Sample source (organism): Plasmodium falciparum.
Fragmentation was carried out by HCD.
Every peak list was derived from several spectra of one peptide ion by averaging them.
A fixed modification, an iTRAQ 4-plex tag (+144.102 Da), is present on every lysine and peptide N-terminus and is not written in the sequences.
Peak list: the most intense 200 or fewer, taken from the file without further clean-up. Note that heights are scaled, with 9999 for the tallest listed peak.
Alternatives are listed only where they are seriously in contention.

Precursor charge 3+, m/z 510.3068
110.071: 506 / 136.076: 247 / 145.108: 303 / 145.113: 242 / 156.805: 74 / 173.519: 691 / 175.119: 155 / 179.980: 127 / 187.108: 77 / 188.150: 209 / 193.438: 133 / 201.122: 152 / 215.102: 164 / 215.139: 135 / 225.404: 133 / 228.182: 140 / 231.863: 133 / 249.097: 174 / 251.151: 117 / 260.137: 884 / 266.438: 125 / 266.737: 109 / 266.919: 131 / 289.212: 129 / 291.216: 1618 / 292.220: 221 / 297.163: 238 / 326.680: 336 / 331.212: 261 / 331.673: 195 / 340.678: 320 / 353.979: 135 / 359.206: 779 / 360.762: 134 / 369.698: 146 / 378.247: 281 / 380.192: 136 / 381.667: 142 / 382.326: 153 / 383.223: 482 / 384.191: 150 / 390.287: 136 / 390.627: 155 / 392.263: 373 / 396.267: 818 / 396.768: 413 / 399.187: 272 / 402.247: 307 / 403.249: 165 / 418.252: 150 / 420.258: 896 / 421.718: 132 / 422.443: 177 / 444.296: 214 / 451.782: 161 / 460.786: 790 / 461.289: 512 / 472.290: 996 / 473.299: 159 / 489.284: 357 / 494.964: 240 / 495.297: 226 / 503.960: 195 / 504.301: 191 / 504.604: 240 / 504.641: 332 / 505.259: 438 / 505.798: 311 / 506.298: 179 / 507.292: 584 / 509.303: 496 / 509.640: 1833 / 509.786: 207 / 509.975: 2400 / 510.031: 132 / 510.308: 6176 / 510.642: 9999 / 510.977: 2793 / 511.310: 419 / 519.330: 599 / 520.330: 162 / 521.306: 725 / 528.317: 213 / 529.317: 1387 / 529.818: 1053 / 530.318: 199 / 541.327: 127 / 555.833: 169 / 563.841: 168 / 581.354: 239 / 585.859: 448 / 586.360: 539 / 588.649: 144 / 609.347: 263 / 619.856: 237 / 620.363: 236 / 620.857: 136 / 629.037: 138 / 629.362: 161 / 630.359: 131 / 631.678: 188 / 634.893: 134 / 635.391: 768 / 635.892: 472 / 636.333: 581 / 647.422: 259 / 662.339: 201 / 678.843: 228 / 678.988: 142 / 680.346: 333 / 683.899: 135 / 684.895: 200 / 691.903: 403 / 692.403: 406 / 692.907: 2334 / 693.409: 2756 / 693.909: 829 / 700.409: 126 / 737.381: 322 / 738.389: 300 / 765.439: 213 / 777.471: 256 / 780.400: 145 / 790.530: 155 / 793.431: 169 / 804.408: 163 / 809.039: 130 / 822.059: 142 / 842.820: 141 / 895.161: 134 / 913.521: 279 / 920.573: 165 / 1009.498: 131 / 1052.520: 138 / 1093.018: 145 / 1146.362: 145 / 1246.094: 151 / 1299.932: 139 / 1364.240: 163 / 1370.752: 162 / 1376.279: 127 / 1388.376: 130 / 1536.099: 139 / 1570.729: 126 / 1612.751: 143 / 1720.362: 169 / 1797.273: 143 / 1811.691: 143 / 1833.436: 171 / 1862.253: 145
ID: DVLHEKVEK
Est. probability: 99%
Mods: only the fixed ones
Monoisotopic mass: 1527.8986 Da
Intensity explained: 54%
Cleavages seen: 8 of 8
Order taken from the database: none
Assigned peaks:
mz,ion
110.07,immonium H
145.11,tag ion
260.14,b1
291.22,y1
292.22,y1 M+1
331.21,a2
359.21,b2
369.70,b5^2
380.19,int. LHE
396.27,y4^2
396.77,y4^2 M+1
402.25,y2-H2O
403.25,y2-H2O M+1
420.26,y2
444.30,a3
451.78,y5-H2O^2
460.79,y5^2
461.29,y5^2 M+1
472.29,b3
473.30,b3 M+1
505.80,b6^2
506.30,b6^2 M+1
510.31,prec^3
510.64,prec^3 M+1
510.98,prec^3 M+2
511.31,prec^3 M+3
519.33,y3
520.33,y3 M+1
529.32,y6^2
529.82,y6^2 M+1
530.32,y6^2 M+2
581.35,a4
585.86,y7^2
586.36,y7^2 M+1
609.35,b4
619.86,b8^2
620.36,b8^2 M+1
620.86,b8^2 M+2
630.36,int. EKVE
635.39,y8^2
635.89,y8^2 M+1
920.57,y5